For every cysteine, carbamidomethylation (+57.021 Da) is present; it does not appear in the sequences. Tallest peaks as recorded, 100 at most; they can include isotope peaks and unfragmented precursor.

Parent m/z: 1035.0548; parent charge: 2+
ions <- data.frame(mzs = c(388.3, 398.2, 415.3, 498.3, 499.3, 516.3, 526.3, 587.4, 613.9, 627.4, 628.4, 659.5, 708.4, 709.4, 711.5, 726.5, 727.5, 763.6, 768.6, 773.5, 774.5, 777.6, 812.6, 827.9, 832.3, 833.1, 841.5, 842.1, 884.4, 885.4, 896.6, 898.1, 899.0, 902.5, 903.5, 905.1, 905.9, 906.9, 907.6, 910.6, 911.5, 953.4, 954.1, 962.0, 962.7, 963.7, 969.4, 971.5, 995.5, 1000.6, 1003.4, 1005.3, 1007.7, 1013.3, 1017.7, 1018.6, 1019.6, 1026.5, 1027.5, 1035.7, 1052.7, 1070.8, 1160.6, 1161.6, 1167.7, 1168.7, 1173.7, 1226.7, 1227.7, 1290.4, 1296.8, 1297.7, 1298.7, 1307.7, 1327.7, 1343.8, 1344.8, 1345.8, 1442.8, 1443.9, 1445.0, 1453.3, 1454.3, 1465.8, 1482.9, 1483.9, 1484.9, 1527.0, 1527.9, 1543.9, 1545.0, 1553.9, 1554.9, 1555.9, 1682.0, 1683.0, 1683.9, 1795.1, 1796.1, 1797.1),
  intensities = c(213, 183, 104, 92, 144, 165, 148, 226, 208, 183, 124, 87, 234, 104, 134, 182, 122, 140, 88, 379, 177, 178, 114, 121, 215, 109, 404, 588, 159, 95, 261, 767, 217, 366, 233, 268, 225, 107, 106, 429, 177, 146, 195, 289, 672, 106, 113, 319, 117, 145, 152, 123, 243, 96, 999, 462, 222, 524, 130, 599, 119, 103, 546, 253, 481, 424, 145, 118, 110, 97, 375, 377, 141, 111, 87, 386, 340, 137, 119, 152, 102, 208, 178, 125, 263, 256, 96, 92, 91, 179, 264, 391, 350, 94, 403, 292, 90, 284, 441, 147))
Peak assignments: y3 = 388.3; b3 = 398.2; y4 = 516.3; b4 = 526.3; y5 = 587.4; b5 = 627.4; b6-H2O = 708.4; b6 = 726.5; y6 = 773.5; y6 13C = 774.5; b14²⁺ = 841.5; b8 = 896.6; b15²⁺ = 898.1; y7 = 902.5; y7 13C = 903.5; y15²⁺ = 905.1; y8-NH3 = 1000.6; y8 = 1017.7; y8 13C = 1018.6; parent-H2O²⁺ = 1026.5; b9 = 1052.7; b10 = 1167.7; b10 13C = 1168.7; y9 = 1173.7; b11 = 1296.8; b11 13C = 1297.7; y11 = 1343.8; y11 13C = 1344.8; y12 = 1442.8; b12-NH3 = 1465.8; b12 = 1482.9; b12 13C = 1483.9; y13 = 1543.9; b13 = 1553.9; b13 13C = 1554.9; b14 = 1682.0; b14 13C = 1683.0; b15 = 1795.1
Potential peptides:
#1 LFHQTVGLRDEWAQLQK	secure
Calculated mass: 2068.0854 Da
Mass error: +4.7 ppm
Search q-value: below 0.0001
Residues the ladder does not order: L1-F2, G7-L8, Q16-K17

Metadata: Species sampled: Cutibacterium granulosum DSM 20700. Protease for the digest: trypsin. The instrument was Orbitrap Fusion Lumos, and the fragmentation method was CID. Low-resolution MS/MS; allow 0.5 m/z on fragment masses.